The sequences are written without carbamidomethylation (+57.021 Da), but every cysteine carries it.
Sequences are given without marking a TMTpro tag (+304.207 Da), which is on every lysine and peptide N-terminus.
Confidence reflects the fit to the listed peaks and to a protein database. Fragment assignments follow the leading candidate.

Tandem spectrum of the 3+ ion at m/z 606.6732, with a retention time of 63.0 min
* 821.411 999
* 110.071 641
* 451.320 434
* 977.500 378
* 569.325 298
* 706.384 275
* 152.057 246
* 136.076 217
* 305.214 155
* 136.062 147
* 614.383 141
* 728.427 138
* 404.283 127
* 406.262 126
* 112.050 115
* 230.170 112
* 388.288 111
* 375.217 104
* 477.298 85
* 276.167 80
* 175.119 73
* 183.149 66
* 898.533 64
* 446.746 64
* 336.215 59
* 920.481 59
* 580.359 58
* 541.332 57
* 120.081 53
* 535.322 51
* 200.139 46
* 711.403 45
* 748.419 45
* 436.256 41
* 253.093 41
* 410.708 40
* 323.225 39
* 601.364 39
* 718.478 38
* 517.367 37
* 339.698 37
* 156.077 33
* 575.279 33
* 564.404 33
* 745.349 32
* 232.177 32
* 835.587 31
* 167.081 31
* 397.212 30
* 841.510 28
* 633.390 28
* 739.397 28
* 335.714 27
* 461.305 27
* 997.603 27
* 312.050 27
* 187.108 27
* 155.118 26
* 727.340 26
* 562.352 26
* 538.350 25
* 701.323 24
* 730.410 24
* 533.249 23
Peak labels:
451.320	y1
614.383	y2
728.427	y3
841.510	y4
898.533	y5
997.603	y6
406.262	b1
569.325	b2
706.384	b3
821.411	b4
920.481	b5
977.500	b6
711.403	y3-NH3
541.332	a2
253.093	int HD
110.071	imm. H
136.076	imm. Y
305.214	whole tag
ID: TYHDVGLNYK (99%)
Elemental formula: C71[13C]14H130N16[15N]4O23; Cleavages seen: 9 of 9; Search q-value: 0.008; From protein: Protein NDRG2 (Ndrg2, Q8VBU2); Position in protein: 67-76; Species: Rattus norvegicus; Observed mass: 1816.998 Da; Specificity: one end was not made by the enzyme

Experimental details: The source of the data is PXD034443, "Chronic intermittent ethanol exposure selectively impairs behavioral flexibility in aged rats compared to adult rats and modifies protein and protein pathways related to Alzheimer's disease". The biological source of the sample is Rattus norvegicus. Digestion: trypsin. Instrument of acquisition: Q Exactive HF.